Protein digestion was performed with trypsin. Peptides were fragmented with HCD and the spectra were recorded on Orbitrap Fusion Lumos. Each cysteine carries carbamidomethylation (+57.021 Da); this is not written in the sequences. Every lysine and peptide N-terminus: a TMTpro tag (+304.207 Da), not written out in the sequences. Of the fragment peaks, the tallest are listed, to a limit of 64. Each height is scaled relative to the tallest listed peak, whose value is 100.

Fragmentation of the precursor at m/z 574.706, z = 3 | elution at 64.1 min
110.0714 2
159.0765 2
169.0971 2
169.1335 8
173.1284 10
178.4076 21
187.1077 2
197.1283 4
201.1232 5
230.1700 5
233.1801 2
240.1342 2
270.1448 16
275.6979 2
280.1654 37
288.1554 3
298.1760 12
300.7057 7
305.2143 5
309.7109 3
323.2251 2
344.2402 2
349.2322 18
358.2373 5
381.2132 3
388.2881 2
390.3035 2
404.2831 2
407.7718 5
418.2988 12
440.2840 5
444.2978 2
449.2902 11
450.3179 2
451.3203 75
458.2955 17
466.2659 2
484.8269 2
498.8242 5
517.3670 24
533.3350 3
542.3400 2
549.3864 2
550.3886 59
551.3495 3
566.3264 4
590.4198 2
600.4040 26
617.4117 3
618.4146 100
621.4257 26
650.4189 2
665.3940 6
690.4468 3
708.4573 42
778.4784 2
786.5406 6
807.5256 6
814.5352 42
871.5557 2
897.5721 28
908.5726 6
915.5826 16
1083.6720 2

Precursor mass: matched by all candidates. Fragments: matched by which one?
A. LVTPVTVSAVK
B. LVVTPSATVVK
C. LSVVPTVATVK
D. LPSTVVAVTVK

Candidate A. The number of matched b and y ions is 12 for A, 7 for B, 4 for C and 4 for D.

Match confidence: near certain
Peak identities: {"SA internal": 159.0765, "VS-H2O internal": 169.0971, "PV-CO internal": 169.1335, "VT-CO internal": 173.1284, "VS internal": 187.1077, "PV internal": 197.1283, "VT internal": 201.1232, "TVS-H2O internal": 270.1448, "y2^2+": 275.6979, "VTP-H2O internal": 280.1654, "TVS internal": 288.1554, "VTP internal": 298.1760, "cleaved tag": 305.2143, "a1": 390.3035, "b1": 418.2988, "y1": 451.3203, "b2": 517.3670, "y2": 550.3886, "a3": 590.4198, "b3-H2O": 600.4040, "b3": 618.4146, "y3": 621.4257, "y4-H2O": 690.4468, "y4": 708.4573, "a5": 786.5406, "y5": 807.5256, "b5": 814.5352, "b6-H2O": 897.5721, "y6": 908.5726, "b6": 915.5826, "b8-H2O": 1083.6720}